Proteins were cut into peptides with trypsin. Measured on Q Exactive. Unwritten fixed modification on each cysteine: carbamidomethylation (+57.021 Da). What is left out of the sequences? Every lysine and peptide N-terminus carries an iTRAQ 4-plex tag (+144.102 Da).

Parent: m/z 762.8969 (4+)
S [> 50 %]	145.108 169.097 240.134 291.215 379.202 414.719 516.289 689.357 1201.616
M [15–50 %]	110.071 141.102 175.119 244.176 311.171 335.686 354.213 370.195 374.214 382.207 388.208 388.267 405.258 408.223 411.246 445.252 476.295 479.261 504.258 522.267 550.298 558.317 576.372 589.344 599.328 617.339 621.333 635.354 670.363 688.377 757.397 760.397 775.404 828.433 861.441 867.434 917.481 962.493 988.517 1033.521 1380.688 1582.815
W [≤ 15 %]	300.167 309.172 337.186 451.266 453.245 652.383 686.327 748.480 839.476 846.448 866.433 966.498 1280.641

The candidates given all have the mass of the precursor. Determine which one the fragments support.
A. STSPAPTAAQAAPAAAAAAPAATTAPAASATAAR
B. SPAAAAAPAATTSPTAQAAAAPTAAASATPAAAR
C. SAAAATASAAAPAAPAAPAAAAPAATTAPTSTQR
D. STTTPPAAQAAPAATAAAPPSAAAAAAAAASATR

C, namely SAAAATASAAAPAAPAAPAAAAPAATTAPTSTQR. The matched b and y ions number 2 for A, 4 for B, 17 for C and 1 for D.

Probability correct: 0.99
Ions assigned:
| m/z | ion |
|---|---|
| 175.119 | y1 +R |
| 689.357 | y6 |
| 760.397 | y7 +A |
| 861.441 | y8 +T |
| 962.493 | y9 +T |
| 1033.521 | y10 +A |
| 1201.616 | y12 +PA |
| 1582.815 | y17 |
| 374.214 | b3 +SAA |
| 445.252 | b4 +A |
| 516.289 | b5 +A |
| 617.339 | b6 +T |
| 688.377 | b7 +A |
| 775.404 | b8 +S |
| 846.448 | b9 +A |
| 917.481 | b10 +A |
| 988.517 | b11 +A |
| 599.328 | b6-H2O |
| 670.363 | b7-H2O |
| 757.397 | b8-H2O |
| 828.433 | b9-H2O |
| 589.344 | a6 |
| 240.134 | int(AAP) |
| 311.171 | int(AAAP) |
| 337.186 | int(PAAP) |
| 382.207 | int(PAAAA) |
| 408.223 | int(PAAPA) |
| 479.261 | int(PAAPAA) |
| 145.108 | tag ion |